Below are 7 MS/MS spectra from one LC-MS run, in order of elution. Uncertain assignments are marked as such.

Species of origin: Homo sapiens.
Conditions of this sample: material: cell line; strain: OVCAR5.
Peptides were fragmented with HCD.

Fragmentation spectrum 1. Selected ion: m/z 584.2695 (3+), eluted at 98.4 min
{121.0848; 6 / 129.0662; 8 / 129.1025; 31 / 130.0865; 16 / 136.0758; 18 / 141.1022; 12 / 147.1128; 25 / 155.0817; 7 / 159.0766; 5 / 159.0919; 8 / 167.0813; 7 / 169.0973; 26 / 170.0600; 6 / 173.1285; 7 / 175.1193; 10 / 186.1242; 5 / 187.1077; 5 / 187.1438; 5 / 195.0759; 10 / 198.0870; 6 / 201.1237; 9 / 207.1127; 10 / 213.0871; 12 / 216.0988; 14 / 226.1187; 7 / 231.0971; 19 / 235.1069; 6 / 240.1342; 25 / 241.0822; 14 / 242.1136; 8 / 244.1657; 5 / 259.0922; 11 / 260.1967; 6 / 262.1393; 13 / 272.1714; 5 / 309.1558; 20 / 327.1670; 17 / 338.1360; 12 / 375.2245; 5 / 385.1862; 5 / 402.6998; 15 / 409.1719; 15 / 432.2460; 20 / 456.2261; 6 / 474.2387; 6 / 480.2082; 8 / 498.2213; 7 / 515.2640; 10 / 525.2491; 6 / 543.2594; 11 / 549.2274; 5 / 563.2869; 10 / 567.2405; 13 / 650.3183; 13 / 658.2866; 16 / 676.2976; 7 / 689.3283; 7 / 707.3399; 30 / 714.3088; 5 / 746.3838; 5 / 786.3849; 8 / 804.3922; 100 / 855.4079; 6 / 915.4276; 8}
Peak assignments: 147.1128 -> y1 | 262.1393 -> y2 | 375.2245 -> y3 | 432.2460 -> y4 | 563.2869 -> y5 | 650.3183 -> y6 | 707.3399 -> y7 | 804.3922 -> y8 | 402.6998 -> y8(2+) | 259.0922 -> b2 | 498.2213 -> b5 | 129.1025 -> y1-H2O | 130.0865 -> y1-NH3 | 689.3283 -> y7-H2O | 786.3849 -> y8-H2O | 915.4276 -> y9-NH3 | 241.0822 -> b2-H2O | 338.1360 -> b3-H2O | 409.1719 -> b4-H2O | 480.2082 -> b5-H2O | 567.2405 -> b6-H2O | 714.3088 -> b7-H2O | 231.0971 -> a2 | 141.1022 -> int(PA-CO) | 155.0817 -> int(PG) | 159.0766 -> int(AS) | 169.0973 -> int(PA) | 198.0870 -> int(SQ-H2O) | 207.1127 -> int(SF-CO) | 216.0988 -> int(SQ) | 226.1187 -> int(QP) | 235.1069 -> int(SF) | 240.1342 -> int(PAA) | 242.1136 -> int(PGS) | 327.1670 -> int(PAAS) | 474.2387 -> int(PAASF) | 543.2594 -> int(PGSMGL)
Rank 1: EEPAASFSQPGSMGLDK (near certain, 99%)
Calculated monoisotopic mass: 1749.7880 Da | Cleavages seen: 10 of 16 | Measured neutral mass: 1749.787 Da

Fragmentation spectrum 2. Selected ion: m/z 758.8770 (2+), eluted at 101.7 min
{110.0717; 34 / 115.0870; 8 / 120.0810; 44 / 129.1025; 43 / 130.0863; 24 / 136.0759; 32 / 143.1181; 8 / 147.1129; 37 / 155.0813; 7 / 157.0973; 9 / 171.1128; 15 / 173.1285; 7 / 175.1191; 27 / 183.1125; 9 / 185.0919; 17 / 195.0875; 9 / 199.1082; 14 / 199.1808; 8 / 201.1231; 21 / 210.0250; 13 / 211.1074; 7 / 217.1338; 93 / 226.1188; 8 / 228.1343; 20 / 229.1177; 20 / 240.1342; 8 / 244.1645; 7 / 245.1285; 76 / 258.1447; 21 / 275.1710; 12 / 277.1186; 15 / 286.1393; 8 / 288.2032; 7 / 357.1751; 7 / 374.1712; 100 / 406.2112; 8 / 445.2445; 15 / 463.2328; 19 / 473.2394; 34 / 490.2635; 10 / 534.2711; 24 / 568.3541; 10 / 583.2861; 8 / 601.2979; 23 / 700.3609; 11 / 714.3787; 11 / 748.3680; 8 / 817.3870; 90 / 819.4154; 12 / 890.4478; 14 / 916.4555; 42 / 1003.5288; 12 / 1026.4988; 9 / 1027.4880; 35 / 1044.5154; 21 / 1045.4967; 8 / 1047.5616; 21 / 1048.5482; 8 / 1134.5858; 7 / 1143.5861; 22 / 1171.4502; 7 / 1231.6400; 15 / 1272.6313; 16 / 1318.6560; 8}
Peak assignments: 147.1129 -> y1 | 275.1710 -> y2 | 406.2112 -> y3 | 463.2328 -> y4 | 534.2711 -> y5 | 817.3870 -> y8 | 916.4555 -> y9 | 1044.5154 -> y10 | 1143.5861 -> y11 | 1272.6313 -> y12 | 245.1285 -> b2 | 374.1712 -> b3 | 473.2394 -> b4 | 601.2979 -> b5 | 700.3609 -> b6 | 129.1025 -> y1-H2O | 130.0863 -> y1-NH3 | 258.1447 -> y2-NH3 | 1026.4988 -> y10-H2O | 1027.4880 -> y10-NH3 | 583.2861 -> b5-H2O | 217.1338 -> a2 | 445.2445 -> a4 | 155.0813 -> int(GP) | 157.0973 -> int(VG) | 201.1231 -> int(EV-CO) | 211.1074 -> int(EV-H2O) | 228.1343 -> int(VQ) | 229.1177 -> int(EV) | 277.1186 -> int(FE) | 357.1751 -> int(EVQ) | 120.0810 -> imm(F)
Rank 1: PFEVQVGPEAGMQK (near certain, 99%)
Calculated monoisotopic mass: 1515.7392 Da | Cleavages seen: 10 of 13 | Measured neutral mass: 1515.739 Da

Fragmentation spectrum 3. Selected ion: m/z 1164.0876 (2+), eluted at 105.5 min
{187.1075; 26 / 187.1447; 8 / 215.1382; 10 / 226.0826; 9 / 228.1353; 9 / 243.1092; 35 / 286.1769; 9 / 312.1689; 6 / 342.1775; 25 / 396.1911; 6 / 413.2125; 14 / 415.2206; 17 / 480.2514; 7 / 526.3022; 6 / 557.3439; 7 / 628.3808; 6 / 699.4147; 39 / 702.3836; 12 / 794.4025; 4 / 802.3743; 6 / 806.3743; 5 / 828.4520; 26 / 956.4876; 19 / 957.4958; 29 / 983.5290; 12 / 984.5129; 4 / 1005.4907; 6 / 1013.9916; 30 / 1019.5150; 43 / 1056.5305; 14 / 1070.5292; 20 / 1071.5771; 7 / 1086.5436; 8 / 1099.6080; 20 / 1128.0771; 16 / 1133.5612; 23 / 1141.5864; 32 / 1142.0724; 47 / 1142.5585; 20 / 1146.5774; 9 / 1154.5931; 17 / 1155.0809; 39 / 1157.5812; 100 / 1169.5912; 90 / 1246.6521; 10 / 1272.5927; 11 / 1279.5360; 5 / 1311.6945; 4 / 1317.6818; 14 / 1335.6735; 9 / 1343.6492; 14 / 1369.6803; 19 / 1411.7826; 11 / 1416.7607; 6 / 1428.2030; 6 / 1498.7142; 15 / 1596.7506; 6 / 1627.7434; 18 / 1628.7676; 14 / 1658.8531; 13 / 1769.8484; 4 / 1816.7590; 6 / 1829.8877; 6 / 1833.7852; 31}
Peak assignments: 187.1075 -> y2 | 557.3439 -> y5 | 628.3808 -> y6 | 699.4147 -> y7 | 828.4520 -> y8 | 957.4958 -> y9 | 1086.5436 -> y10 | 1157.5812 -> y11 | 1272.5927 -> y12 | 1343.6492 -> y13 | 956.4876 -> y18(2+) | 1056.5305 -> y20(2+) | 215.1382 -> b2 | 286.1769 -> b3 | 415.2206 -> b4 | 983.5290 -> b9 | 1169.5912 -> b11 | 1369.6803 -> b13 | 1498.7142 -> b14 | 1627.7434 -> b15 | 1769.8484 -> b17 | 1013.9916 -> b19(2+) | 1070.5292 -> b20(2+) | 1596.7506 -> y15-NH3 | 1005.4907 -> b19-NH3(2+) | 187.1447 -> a2 | 1154.5931 -> precursor-H2O(2+) | 1155.0809 -> precursor-NH3(2+) | 228.1353 -> int(IN) | 413.2125 -> int(INAN)
Rank 1: TLAEINANRADAEEEAATRIPA selected as M+1 (very likely, 90%)
Calculated monoisotopic mass: 2325.1561 Da | Cleavages seen: 14 of 21 | Measured neutral mass: 2326.161 Da (M+1 peak)

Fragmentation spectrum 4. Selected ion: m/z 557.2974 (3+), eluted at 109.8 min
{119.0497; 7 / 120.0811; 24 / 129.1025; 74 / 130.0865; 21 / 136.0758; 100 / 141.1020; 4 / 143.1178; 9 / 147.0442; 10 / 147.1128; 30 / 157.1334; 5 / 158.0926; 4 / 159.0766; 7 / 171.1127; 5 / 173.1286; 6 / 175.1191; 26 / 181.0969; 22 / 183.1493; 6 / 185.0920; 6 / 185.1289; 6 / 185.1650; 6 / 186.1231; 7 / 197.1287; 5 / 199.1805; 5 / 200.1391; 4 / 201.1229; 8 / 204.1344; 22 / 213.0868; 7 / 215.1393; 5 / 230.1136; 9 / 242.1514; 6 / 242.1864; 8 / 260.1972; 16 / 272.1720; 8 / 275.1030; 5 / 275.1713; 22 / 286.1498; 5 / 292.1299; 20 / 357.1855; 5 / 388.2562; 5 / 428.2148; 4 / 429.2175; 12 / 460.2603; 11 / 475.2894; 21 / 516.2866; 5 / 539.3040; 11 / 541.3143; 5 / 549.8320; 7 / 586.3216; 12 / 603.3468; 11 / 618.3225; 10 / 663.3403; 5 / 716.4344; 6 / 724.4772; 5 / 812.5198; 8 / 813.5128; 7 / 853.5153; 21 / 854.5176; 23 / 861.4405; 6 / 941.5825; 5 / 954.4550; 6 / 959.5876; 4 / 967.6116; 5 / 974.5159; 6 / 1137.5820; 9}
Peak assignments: 147.1128 -> y1 | 204.1344 -> y2 | 275.1713 -> y3 | 388.2562 -> y4 | 475.2894 -> y5 | 603.3468 -> y6 | 716.4344 -> y7 | 974.5159 -> y9 | 1137.5820 -> y10 | 460.2603 -> y12(3+) | 292.1299 -> b2 | 954.4550 -> b7 | 129.1025 -> y1-H2O | 130.0865 -> y1-NH3 | 186.1231 -> y2-H2O | 586.3216 -> y6-NH3 | 275.1030 -> b2-NH3 | 516.2866 -> b4-NH3 | 242.1514 -> int(LAG) | 136.0758 -> imm(Y)
Rank 1: YQIKYEELQSLAGK (near certain, 99%)
Calculated monoisotopic mass: 1668.8723 Da | Cleavages seen: 10 of 13 | Measured neutral mass: 1668.870 Da

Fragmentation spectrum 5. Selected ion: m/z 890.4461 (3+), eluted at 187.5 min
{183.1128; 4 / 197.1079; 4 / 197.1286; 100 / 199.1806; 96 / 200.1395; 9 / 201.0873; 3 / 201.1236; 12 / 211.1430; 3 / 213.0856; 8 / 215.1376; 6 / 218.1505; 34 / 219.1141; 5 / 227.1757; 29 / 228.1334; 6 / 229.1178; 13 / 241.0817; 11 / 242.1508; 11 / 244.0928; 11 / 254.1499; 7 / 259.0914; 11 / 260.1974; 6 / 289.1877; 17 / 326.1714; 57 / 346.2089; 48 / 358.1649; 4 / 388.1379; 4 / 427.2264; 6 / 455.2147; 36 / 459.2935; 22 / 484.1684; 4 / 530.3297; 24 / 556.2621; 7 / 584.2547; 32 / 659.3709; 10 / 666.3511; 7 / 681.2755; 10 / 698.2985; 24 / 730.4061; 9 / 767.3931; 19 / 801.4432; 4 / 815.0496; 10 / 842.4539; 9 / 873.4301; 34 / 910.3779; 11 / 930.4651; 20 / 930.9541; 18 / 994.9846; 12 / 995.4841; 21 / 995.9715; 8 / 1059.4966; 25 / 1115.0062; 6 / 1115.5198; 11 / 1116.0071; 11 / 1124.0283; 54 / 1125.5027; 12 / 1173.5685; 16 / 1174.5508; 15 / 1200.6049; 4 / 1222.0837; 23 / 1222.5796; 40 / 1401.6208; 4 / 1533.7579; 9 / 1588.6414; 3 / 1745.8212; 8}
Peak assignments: 218.1505 -> y2 | 289.1877 -> y3 | 346.2089 -> y4 | 459.2935 -> y5 | 530.3297 -> y6 | 659.3709 -> y7 | 730.4061 -> y8 | 801.4432 -> y9 | 1533.7579 -> y14 | 767.3931 -> y14(2+) | 873.4301 -> y16(2+) | 930.4651 -> y17(2+) | 994.9846 -> y18(2+) | 1059.4966 -> y19(2+) | 1124.0283 -> y20(2+) | 1173.5685 -> y21(2+) | 1222.0837 -> y22(2+) | 227.1757 -> b2 | 200.1395 -> y2-H2O | 201.1236 -> y2-NH3 | 1115.0062 -> y20-H2O(2+) | 1115.5198 -> y20-NH3(2+) | 199.1806 -> a2 | 197.1286 -> int(PV) | 201.0873 -> int(AE) | 211.1430 -> int(IP) | 213.0856 -> int(PD) | 229.1178 -> int(VE) | 241.0817 -> int(EE-H2O) | 242.1508 -> int(ALG) | 244.0928 -> int(EN) | 259.0914 -> int(EE) | 326.1714 -> int(PVE) | 388.1379 -> int(EEE) | 455.2147 -> int(PVEE) | 584.2547 -> int(PVEEE) | 698.2985 -> int(PVEEEN) | 995.4841 -> y18(2+) iso1 | 1222.5796 -> y22(2+) iso1
Rank 1: IIPVEEENPDFWN[+0.9840]RQAAEALGAAK (toss-up, 55%) / IIPVEEENPDFWNRQ[+0.9840]AAEALGAAK (toss-up, 40%)
The site of the modification is ambiguous.
Measured neutral mass: 2668.316 Da

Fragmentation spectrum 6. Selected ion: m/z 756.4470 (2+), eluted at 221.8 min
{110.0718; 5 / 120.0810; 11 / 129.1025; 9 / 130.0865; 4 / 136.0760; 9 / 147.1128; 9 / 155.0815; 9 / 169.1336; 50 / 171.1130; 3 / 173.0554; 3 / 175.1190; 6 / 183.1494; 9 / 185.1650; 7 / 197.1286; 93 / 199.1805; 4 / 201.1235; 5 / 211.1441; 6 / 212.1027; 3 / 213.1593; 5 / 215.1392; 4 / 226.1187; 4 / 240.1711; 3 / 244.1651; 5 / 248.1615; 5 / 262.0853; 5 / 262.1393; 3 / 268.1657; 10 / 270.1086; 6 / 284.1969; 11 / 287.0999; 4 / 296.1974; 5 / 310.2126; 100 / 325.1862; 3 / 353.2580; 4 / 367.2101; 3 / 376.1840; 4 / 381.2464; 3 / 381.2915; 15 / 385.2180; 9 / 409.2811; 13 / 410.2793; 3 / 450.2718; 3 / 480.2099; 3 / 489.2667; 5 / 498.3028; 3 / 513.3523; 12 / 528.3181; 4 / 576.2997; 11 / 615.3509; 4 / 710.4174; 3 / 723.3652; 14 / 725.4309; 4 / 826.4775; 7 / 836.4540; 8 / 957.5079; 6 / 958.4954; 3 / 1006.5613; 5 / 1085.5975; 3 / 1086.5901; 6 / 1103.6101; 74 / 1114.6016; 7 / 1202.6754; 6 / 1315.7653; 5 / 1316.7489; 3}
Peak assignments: 147.1128 -> y1 | 262.1393 -> y2 | 376.1840 -> y3 | 489.2667 -> y4 | 576.2997 -> y5 | 723.3652 -> y6 | 836.4540 -> y7 | 1006.5613 -> y9 | 1103.6101 -> y10 | 1202.6754 -> y11 | 1315.7653 -> y12 | 197.1286 -> b2 | 310.2126 -> b3 | 409.2811 -> b4 | 129.1025 -> y1-H2O | 130.0865 -> y1-NH3 | 1085.5975 -> y10-H2O | 1086.5901 -> y10-NH3 | 169.1336 -> a2 | 155.0815 -> int(PG) | 171.1130 -> int(GI) | 185.1650 -> int(VL-CO) | 201.1235 -> int(SL) | 213.1593 -> int(VL) | 268.1657 -> int(PGI) | 284.1969 -> int(GII) | 528.3181 -> int(PGIIF) | 615.3509 -> int(PGIIFS) | 120.0810 -> imm(F)
Rank 1: PVLVPGIIFSLNDK (near certain, 99%)
Calculated monoisotopic mass: 1510.8759 Da | Cleavages seen: 11 of 13 | Measured neutral mass: 1510.879 Da

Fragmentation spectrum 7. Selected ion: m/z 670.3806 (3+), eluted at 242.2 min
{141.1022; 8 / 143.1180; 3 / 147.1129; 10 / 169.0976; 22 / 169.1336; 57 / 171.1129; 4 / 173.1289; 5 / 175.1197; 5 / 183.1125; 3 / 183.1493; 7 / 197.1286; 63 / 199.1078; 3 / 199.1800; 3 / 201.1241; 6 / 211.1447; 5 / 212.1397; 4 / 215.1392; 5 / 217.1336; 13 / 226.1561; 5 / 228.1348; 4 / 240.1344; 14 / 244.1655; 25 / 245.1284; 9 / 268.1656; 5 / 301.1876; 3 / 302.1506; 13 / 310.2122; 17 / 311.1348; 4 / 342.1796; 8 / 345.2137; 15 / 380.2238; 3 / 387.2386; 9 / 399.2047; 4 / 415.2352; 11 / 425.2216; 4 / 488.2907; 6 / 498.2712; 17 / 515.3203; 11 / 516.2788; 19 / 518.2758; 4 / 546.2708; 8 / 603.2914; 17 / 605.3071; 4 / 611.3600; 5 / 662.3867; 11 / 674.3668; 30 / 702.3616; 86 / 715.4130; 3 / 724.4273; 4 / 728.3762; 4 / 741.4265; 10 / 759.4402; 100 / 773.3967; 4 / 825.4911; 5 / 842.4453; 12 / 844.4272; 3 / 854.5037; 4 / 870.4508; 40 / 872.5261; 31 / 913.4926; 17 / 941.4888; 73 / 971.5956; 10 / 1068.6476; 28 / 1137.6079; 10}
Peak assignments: 147.1129 -> y1 | 244.1655 -> y2 | 345.2137 -> y3 | 515.3203 -> y5 | 662.3867 -> y6 | 759.4402 -> y7 | 380.2238 -> y7(2+) | 872.5261 -> y8 | 971.5956 -> y9 | 1068.6476 -> y10 | 342.1796 -> b3 | 399.2047 -> b4 | 546.2708 -> b5 | 603.2914 -> b6 | 702.3616 -> b7 | 870.4508 -> b9 | 941.4888 -> b10 | 1137.6079 -> b12 | 226.1561 -> y2-H2O | 741.4265 -> y7-H2O | 518.2758 -> a5 | 674.3668 -> a7 | 913.4926 -> a10 | 141.1022 -> int(PA-CO) | 143.1180 -> int(GL-CO) | 169.0976 -> int(PA) | 169.1336 -> int(VP-CO) | 171.1129 -> int(GL) | 183.1493 -> int(LP-CO) | 197.1286 -> int(VP) | 199.1078 -> int(TP) | 211.1447 -> int(LP) | 215.1392 -> int(LT) | 217.1336 -> int(PF-CO) | 240.1344 -> int(PAA) | 245.1284 -> int(PF) | 268.1656 -> int(VPA) | 302.1506 -> int(PFG) | 310.2122 -> int(PVL) | 415.2352 -> int(LPFG) | 516.2788 -> int(PFGLT) | 605.3071 -> int(PFGFGV) | 611.3600 -> int(PVLPFG)
Rank 1: PPFGFGVPAAPVLPFGLTPK (near certain, 99%)
Calculated monoisotopic mass: 2008.1186 Da | Cleavages seen: 15 of 19 | Measured neutral mass: 2008.120 Da